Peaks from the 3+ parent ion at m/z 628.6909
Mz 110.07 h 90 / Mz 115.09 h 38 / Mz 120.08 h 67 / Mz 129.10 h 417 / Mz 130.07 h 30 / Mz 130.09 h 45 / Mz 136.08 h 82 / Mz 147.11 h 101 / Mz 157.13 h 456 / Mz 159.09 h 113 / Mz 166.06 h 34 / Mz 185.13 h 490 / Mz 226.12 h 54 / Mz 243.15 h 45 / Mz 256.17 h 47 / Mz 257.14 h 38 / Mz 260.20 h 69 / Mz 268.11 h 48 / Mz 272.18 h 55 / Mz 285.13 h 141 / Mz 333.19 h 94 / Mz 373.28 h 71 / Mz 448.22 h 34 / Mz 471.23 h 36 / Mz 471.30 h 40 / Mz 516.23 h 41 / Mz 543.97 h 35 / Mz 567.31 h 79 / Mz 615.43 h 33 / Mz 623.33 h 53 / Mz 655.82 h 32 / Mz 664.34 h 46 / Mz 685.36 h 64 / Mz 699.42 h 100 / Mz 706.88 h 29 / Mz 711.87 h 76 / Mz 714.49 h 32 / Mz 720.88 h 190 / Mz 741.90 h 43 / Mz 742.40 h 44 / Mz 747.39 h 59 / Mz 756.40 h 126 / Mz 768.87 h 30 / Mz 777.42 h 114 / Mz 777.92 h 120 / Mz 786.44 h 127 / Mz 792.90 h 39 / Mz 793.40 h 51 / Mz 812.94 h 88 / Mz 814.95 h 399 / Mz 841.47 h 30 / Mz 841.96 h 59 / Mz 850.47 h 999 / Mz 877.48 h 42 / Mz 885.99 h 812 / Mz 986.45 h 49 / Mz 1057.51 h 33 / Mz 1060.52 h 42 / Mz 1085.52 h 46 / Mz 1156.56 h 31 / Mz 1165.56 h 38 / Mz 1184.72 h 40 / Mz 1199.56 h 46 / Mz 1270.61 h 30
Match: IAAGC[Propionamide]GRPLMEVNKLIK
Match confidence: probable, 90%
Mods: propionamide on C5 | Monoisotopic mass: 1883.0485 Da | Mass error: +1.3 ppm | Matched intensity: 68% | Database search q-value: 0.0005 | Species: Akkermansia muciniphila | Precursor neutral mass: 1883.051 Da | Order not fixed by the main ion series: G6-R7, P8-E11, N13-K14
Peak identities: 129.10 -> y1-H2O+ | 130.09 -> y1-NH3+ | 147.11 -> y1+ | 157.13 -> a2+ | 185.13 -> b2+ | 243.15 -> int. NK | 256.17 -> b3+ | 260.20 -> y2+ | 373.28 -> y3+ | 471.23 -> int. PLME | 567.31 -> y15+++ | 615.43 -> y5+ | 699.42 -> y12++ | 714.49 -> y6+ | 747.39 -> b14-H2O++ | 756.40 -> b14++ | 786.44 -> y13++ | 812.94 -> b15++ | 814.95 -> y14++ | 841.47 -> y15-H2O++ | 841.96 -> y15-NH3++ | 850.47 -> y15++ | 877.48 -> y16-NH3++ | 885.99 -> y16++ | 1184.72 -> y10+

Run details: Sample species: Akkermansia muciniphila ATCC BAA-835. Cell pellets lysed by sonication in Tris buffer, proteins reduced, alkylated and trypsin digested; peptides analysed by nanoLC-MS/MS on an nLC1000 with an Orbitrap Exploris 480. Recorded for this sample: strain: MucT (ATCC BAA-835); material: cells; medium: basal medium; treatment: vehicle control; time: 12 h. The proteins underwent trypsin digestion. The peptide ions were fragmented by HCD; the mass spectrometer was Orbitrap Exploris 480.